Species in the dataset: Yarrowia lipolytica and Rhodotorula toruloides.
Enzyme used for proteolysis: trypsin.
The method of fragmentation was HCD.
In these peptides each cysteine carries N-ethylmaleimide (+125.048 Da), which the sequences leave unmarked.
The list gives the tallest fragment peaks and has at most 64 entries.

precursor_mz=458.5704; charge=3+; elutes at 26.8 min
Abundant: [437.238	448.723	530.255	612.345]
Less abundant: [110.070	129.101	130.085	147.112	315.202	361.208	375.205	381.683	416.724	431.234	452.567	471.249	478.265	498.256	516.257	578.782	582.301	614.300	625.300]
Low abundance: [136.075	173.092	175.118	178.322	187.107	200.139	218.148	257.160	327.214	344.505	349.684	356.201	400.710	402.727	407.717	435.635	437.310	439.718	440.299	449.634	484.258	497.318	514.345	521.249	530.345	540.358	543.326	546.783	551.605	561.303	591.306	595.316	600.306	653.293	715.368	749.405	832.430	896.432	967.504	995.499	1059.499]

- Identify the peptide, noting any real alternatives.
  {"RLGLGDHM(ox)YPAK": "firm"}

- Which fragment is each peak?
  147.112,y1
218.148,y2
315.202,y3
478.265,y4
625.300,y5
381.683,y6(2+)
327.214,b3
440.299,b4
497.318,b5
612.345,b6
749.405,b7
375.205,b7(2+)
896.432,b8
448.723,b8(2+)
1059.499,b9
530.255,b9(2+)
578.782,b10(2+)
614.300,b11(2+)
129.101,y1-H2O
130.085,y1-NH3
200.139,y2-H2O
561.303,y5-CH4SO
349.684,y6-CH4SO(2+)
595.316,b6-NH3
439.718,b8-H2O(2+)
995.499,b9-CH4SO
521.249,b9-H2O(2+)
437.238,parent-CH4SO(3+)
452.567,parent-H2O(3+)
110.070,imm H
136.075,imm Y

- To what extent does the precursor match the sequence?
  -2.0 ppm, based on a calculated m/z of 458.5713.

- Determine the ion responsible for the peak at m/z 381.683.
  m/z 381.683 represents y6(2+), namely the last 6 residues (HMYPAK), charge 2+.

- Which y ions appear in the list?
  y1, y2, y3, y4, y5 and y6.

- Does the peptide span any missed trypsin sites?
  1; cleavage was missed after R1.